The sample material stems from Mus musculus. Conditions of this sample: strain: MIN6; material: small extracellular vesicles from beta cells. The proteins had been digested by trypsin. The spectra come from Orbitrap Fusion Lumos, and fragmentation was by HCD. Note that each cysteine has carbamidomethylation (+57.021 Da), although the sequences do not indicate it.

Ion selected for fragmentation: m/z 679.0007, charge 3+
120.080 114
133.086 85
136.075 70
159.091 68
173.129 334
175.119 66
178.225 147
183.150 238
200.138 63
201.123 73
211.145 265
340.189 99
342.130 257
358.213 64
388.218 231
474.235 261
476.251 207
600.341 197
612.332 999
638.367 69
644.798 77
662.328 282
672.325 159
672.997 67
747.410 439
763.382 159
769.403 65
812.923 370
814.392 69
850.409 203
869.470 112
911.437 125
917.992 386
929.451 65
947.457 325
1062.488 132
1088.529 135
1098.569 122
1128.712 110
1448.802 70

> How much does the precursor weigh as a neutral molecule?
First m/z − 1.00728, then × 3: 2033.980 Da.

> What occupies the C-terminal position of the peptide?
Arginine (R)

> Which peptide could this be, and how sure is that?
PLFLEFPEDPSTWSVDR (almost certain)

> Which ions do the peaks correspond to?
747.410 b6
947.457 y8
662.328 y5
211.145 b2
474.235 y8++
342.130 internal PED
183.150 a2
476.251 y4
850.409 y7
600.341 b5
763.382 y6
1088.529 b9
1062.488 y9
120.080 immonium F
644.798 y11++
159.091 immonium W
672.997 parent-H2O+++
175.119 y1
929.451 y8-H2O
358.213 b3

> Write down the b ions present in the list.
b2, b3, b5, b6 and b9.

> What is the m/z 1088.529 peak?
That peak, m/z 1088.529, is b9: the first 9 residues (PLFLEFPED), charge 1+.